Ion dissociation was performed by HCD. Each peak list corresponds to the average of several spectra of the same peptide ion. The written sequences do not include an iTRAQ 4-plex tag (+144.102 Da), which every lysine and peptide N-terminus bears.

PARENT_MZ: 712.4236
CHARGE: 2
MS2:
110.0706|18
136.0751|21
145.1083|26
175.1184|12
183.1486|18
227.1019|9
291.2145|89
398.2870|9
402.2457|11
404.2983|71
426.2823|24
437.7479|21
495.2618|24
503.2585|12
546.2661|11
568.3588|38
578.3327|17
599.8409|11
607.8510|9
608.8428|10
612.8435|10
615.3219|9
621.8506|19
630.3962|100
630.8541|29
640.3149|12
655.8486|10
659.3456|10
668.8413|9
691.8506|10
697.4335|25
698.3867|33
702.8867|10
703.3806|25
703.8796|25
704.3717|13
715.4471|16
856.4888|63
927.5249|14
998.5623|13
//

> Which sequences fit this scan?
* APIAAPEPELK [almost certain, 99%]

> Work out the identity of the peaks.
y4 630.3962 | y1 291.2145 | y2 404.2983 | y6 856.4888 | b5 568.3588 | intact tag 145.1083 | b3 426.2823 | y7 927.5249 | y8 998.5623 | PE internal 227.1019 | a3 398.2870

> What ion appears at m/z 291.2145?
m/z 291.2145 represents y1, namely the last residue (K), charge 1+.

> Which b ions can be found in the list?
b3 and b5.